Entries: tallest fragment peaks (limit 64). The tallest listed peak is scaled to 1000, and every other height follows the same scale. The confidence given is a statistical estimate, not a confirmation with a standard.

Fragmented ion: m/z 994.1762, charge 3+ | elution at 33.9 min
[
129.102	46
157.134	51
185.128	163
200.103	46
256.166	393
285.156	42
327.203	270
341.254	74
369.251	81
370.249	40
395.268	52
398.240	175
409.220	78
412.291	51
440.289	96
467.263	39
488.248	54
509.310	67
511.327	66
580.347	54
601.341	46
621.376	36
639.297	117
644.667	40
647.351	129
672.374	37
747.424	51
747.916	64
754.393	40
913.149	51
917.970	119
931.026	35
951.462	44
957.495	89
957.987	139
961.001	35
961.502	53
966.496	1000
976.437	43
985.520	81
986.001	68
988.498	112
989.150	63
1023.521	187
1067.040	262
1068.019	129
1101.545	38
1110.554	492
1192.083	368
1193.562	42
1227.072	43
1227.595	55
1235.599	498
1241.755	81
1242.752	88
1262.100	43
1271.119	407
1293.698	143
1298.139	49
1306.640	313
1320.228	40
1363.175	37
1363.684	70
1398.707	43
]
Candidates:
1. IAALAASYSSNPPTEVDGVTVSGIRDFSR, secure, 99%
Modified residues: none
Molecular formula: C129H206N36O45
Calculated mass: 2979.4938 Da
Error: +4.4 ppm
Bonds covered: 14 of 28
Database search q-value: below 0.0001
Source protein: Phosphoglucomutase/phosphomannomutase alpha/beta/alpha domain I (Amuc_0155, B2ULV5)
Species: Akkermansia muciniphila
Observed mass: 2979.507 Da
Order not fixed by the main ion series: I1-A2, P13-E15, V16-D17, G18-D26, F27-R29
Peaks accounted for:
157.13  a2
185.13  b2
256.17  b3
327.20  internal AALA
341.25  a4
369.25  b4
409.22  y3
412.29  a5
440.29  b5
511.33  b6
580.35  b7-H2O
639.30  internal PPTEVD
647.35  y12++
754.39  y14++
917.97  y17++
957.50  y18-H2O++
957.99  y18-NH3++
966.50  y18++
988.50  precursor-NH3+++
1023.52  y19++
1067.04  y20++
1101.55  y21-H2O++
1110.55  y21++
1192.08  y22++
1227.07  y23-NH3++
1235.60  y23++
1262.10  y24-H2O++
1271.12  y24++
1293.70  y12
1298.14  y25-NH3++
1306.64  y25++
1363.18  y26++
1363.68  y26++ isotope
1398.71  y27++

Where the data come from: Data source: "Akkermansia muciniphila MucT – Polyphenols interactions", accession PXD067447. The biological material was derived from Akkermansia muciniphila ATCC BAA-835. The protein sample was treated with trypsin for digestion. Instrument and fragmentation method: Orbitrap Exploris 480, HCD.